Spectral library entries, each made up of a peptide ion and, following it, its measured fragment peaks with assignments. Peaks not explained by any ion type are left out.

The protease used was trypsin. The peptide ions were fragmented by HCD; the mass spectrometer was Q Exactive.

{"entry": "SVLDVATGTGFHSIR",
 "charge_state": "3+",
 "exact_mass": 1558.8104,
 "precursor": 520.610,
 "moz": [159.112, 187.107, 523.770, 874.448, 975.495, 488.252, 229.117, 1046.533, 716.382, 120.081, 175.118, 328.185, 573.301, 215.102, 630.818, 437.729, 143.117, 687.359, 201.123, 514.767, 375.234, 512.295, 817.430, 286.139, 479.246, 564.300, 171.112, 409.218, 300.191, 415.219, 173.128],
 "abundance": [100, 55, 28, 27, 25, 24, 17, 16, 14, 13, 13, 13, 12, 12, 11, 10, 10, 10, 10, 9, 9, 9, 9, 7, 6, 6, 6, 6, 5, 5, 5],
 "ann": ["a2", "b2", "y10(2+)", "y8", "y9", "y9(2+)", "internal LD", "y10", "y6", "F immonium", "y1", "internal VLD", "y11(2+)", "internal DV", "y12(2+)", "y8(2+)", "internal VA-CO", "y13(2+)", "internal SI", "y10-H2O(2+)", "y3", "y4", "y7", "internal DVA", "y9-H2O(2+)", "y11-H2O(2+)", "internal VA", "y7(2+)", "b3", "b4", "internal SI-CO"]}
How sure: 99%

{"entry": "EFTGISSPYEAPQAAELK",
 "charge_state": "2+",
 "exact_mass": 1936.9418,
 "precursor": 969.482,
 "moz": [1216.614, 1390.679, 756.421, 1303.646, 417.175, 827.460, 520.274, 435.185, 548.272, 530.259, 608.811, 956.501, 704.322, 249.122, 617.290, 360.153, 277.117, 260.195, 460.277, 1119.555, 136.075, 686.311, 1560.780],
 "abundance": [100, 73, 50, 36, 28, 24, 19, 17, 14, 13, 10, 10, 10, 9, 9, 9, 8, 7, 7, 7, 7, 7, 6],
 "ann": ["y11", "y13", "y7", "y12", "b4-H2O", "y8", "a5", "b4", "b5", "b5-H2O", "y11(2+)", "y9", "b7-H2O", "a2", "b6-H2O", "b3-H2O", "b2", "y2", "y4", "y10", "Y immonium", "internal PYEAPQ", "y15"]}
How sure: 99%